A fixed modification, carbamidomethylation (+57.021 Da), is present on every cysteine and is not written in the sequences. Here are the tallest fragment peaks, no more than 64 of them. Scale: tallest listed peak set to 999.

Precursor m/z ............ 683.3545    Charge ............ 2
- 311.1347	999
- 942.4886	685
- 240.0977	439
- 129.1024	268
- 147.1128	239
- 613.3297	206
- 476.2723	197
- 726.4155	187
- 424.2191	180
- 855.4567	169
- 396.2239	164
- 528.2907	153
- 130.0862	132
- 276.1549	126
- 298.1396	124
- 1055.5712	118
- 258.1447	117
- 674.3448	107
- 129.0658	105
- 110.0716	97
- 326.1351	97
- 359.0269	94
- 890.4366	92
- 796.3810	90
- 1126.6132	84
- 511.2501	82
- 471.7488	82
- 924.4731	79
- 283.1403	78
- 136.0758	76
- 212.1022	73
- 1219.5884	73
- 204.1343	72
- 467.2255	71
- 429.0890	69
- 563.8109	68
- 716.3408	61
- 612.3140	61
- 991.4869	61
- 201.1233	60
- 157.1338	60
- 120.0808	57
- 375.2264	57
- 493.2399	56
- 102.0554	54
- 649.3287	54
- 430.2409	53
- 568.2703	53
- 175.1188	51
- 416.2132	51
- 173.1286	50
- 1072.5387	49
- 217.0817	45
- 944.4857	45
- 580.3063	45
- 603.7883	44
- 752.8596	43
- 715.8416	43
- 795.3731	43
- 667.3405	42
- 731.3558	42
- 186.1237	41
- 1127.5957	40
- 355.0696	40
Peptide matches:
- [Gln->pyro-Glu]-QQALSELHTVEK | 99%
Theoretical neutral mass: 1364.6936 Da; Explained intensity: 77%; Bond coverage: 10 of 11; From protein: E3 ubiquitin-protein ligase UBR4 (UBR4, Q5T4S7); Position in protein: 1839-1850; Neutral mass: 1364.694 Da; Order taken from the database: Q1-Q2
Peak labels:
- 311.1347	999 = b3
- 942.4886	685 = y8
- 240.0977	439 = b2
- 129.1024	268 = y1-H2O
- 147.1128	239 = y1
- 613.3297	206 = y5
- 476.2723	197 = y4
- 726.4155	187 = y6
- 424.2191	180 = b4
- 855.4567	169 = y7
- 396.2239	164 = a4
- 528.2907	153 = y9++
- 130.0862	132 = y1-NH3
- 276.1549	126 = y2
- 298.1396	124 = ?
- 1055.5712	118 = y9
- 258.1447	117 = y2-H2O
- 674.3448	107 = parent-H2O++
- 129.0658	105 = ?
- 110.0716	97 = immonium H
- 326.1351	97 = ?
- 359.0269	94 = ?
- 890.4366	92 = b8
- 796.3810	90 = ?
- 1126.6132	84 = y10
- 511.2501	82 = b5
- 471.7488	82 = y8++
- 924.4731	79 = y8-H2O
- 283.1403	78 = a3
- 136.0758	76 = ?
- 212.1022	73 = a2
- 1219.5884	73 = b11
- 204.1343	72 = ?
- 467.2255	71 = int(SELH)
- 429.0890	69 = ?
- 563.8109	68 = y10++
- 716.3408	61 = ?
- 612.3140	61 = ?
- 991.4869	61 = b9
- 201.1233	60 = int(LS)
- 157.1338	60 = ?
- 120.0808	57 = ?
- 375.2264	57 = y3
- 493.2399	56 = b5-H2O
- 102.0554	54 = immonium E
- 649.3287	54 = ?
- 430.2409	53 = ?
- 568.2703	53 = ?
- 175.1188	51 = ?
- 416.2132	51 = ?
- 173.1286	50 = int(LS-CO)
- 1072.5387	49 = b10-H2O
- 217.0817	45 = int(SE)
- 944.4857	45 = ?
- 580.3063	45 = ?
- 603.7883	44 = ?
- 752.8596	43 = ?
- 715.8416	43 = ?
- 795.3731	43 = ?
- 667.3405	42 = ?
- 731.3558	42 = ?
- 186.1237	41 = ?
- 1127.5957	40 = ?
- 355.0696	40 = ?

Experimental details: Species of origin: Homo sapiens. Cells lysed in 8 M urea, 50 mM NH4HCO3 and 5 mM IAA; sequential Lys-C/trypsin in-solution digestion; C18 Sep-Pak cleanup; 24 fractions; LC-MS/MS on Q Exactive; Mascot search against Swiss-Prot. Experimental condition: run type: fraction series; strain: Hep3B; material: cells; health: hepatocellular carcinoma; method: Q Exactive, data-dependent LC-MS/MS; fraction: fraction 22. Dissociation method: HCD.